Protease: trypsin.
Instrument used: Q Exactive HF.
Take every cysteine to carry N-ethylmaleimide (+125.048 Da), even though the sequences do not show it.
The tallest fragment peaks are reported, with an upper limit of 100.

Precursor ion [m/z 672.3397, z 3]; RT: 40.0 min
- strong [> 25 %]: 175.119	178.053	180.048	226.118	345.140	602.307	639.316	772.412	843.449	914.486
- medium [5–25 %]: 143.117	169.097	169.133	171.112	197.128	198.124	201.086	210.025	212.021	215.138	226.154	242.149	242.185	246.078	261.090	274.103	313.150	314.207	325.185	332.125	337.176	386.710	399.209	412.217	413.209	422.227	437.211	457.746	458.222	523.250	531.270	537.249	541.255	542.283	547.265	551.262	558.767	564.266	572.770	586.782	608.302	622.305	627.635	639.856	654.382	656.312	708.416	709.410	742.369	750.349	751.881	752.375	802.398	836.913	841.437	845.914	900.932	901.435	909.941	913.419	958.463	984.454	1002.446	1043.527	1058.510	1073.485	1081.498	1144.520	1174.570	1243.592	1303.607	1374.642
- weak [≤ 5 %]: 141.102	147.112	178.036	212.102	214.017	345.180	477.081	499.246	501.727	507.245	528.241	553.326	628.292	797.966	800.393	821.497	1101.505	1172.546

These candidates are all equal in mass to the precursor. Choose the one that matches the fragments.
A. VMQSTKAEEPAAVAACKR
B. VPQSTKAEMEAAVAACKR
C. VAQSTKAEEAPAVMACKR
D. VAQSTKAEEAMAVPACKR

(B)

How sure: near certain
Peak identities: int. AV-CO 143.117, a2 169.133, int. AV 171.112, y1 175.119, b2 197.128, int. PQ-CO 198.124, int. AE 201.086, int. PQ 226.118, int. AAV 242.149, int. EM 261.090, int. PQS 313.150, b3 325.185, int. AEM 332.125, y5(2+) 337.176, y6(2+) 386.710, b4 412.217, y7(2+) 422.227, y8(2+) 457.746, y3 531.270, b10(2+) 551.262, b11(2+) 586.782, y4 602.307, b12(2+) 622.305, y17(3+) 639.316, y5-NH3 656.312, y13(2+) 751.881, y6 772.412, y14(2+) 802.398, y15-H2O(2+) 836.913, b8 841.437, y7 843.449, y15(2+) 845.914, y16-H2O(2+) 900.932, y16-NH3(2+) 901.435, y16(2+) 909.941, y8 914.486, y17(2+) 958.463, y9 1043.527, b11 1172.546, y10 1174.570, b12 1243.592, y11 1303.607, y12 1374.642